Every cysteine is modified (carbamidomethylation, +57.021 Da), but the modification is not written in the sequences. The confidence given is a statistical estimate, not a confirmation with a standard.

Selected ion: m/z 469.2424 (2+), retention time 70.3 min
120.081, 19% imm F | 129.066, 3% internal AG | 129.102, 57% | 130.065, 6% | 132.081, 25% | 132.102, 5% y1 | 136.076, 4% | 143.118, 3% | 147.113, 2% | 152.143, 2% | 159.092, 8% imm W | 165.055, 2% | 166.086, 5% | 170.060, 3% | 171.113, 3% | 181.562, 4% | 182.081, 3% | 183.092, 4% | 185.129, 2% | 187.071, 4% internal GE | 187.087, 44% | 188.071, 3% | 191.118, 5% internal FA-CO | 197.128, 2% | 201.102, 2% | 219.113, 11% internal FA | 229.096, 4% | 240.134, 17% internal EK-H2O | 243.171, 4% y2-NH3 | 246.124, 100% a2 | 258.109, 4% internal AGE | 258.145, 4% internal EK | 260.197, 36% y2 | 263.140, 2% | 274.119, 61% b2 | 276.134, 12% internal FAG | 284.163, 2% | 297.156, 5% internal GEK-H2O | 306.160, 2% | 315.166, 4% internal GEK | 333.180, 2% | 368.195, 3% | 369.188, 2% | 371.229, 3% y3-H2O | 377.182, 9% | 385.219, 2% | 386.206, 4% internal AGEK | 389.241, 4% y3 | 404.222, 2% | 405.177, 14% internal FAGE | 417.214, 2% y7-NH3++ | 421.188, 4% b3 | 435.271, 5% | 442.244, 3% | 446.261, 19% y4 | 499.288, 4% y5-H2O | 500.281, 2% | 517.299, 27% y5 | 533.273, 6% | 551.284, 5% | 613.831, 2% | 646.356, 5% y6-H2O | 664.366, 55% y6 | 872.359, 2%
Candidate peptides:
1. SWFAGEKL	99%
Mods: none; Chemical formula: C45H64N10O12; Monoisotopic mass: 936.4705 Da; Precursor mass error: -0.3 ppm; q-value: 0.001; Order taken from the database: S1-W2

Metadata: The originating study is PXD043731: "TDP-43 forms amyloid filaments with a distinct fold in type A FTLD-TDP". Sample species: Homo sapiens. The proteins underwent chymotrypsin digestion. Mass spectrometer Orbitrap Eclipse, fragmentation HCD.